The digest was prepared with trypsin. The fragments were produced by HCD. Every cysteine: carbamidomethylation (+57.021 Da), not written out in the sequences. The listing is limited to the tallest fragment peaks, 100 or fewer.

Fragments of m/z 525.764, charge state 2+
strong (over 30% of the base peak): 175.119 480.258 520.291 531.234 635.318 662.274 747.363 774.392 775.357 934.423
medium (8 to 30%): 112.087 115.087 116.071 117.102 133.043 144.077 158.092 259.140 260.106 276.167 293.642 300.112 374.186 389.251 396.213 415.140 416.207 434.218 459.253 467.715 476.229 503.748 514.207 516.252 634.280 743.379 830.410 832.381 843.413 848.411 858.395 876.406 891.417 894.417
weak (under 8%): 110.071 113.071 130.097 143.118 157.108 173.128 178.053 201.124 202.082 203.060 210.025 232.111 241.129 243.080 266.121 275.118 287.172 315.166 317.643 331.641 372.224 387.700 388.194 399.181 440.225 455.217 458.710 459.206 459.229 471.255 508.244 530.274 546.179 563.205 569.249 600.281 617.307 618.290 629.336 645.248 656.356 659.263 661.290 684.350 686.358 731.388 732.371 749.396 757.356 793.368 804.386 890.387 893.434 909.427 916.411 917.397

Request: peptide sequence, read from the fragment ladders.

Given a precursor m/z of 525.764 and a charge of 2+, the neutral mass equals 1049.513 Da.

We read the y series from the C-terminus, starting from water plus a proton (19.018):
y1 175.119: +156.101 = R
y2 276.167: +101.048 = T
y3 389.251: +113.084 = L/I
y4 520.291: +131.040 = M
y5 635.318: +115.027 = D
The gap from the last y ion to the whole peptide (MH+) is 415.20, which corresponds to a stretch that the mass alone does not identify

b series (read from the N-terminus; start 1.007, a proton):
b2 260.106: +259.099 = a gap that fits C(+57.02) + V, or M + Q (order open)
b3 416.207: +156.101 = R
b4 531.234: +115.027 = D
b5 662.274: +131.040 = M
b6 775.357: +113.083 = L/I
b7 876.406: +101.049 = T
Last b ion to MH+ minus water: 156.10 = R

Result: (259.099 Da)RDMLTR, incomplete where a mass is shown. Each L may be isoleucine.

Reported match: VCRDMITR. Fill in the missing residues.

259.099 = VC[Carbamidomethyl] (calculated 259.099)
Peptide mass: 1049.511 Da (calculated).

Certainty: 99%
Assigned peaks:
imm. R-NH3: 112.087
imm. C(cam): 133.043
y1-H2O: 157.108
y1-NH3: 158.092
y1: 175.119
a2: 232.111
y2-NH3: 259.140
b2: 260.106
b4^2: 266.121
y2: 276.167
b5^2: 331.641
y3-NH3: 372.224
y6-NH3^2: 387.700
y3: 389.251
y6^2: 396.213
b3-NH3: 399.181
b3: 416.207
y7-NH3^2: 467.715
y7^2: 476.229
b4-NH3: 514.207
y4: 520.291
b4: 531.234
int CRDM: 563.205
y5-H2O: 617.307
y5-NH3: 618.290
a5: 634.280
y5: 635.318
b5-NH3: 645.248
b5: 662.274
a6: 747.363
y6-NH3: 774.392
b6: 775.357
a7: 848.411
b7-H2O: 858.395
b7: 876.406
y7-NH3: 934.423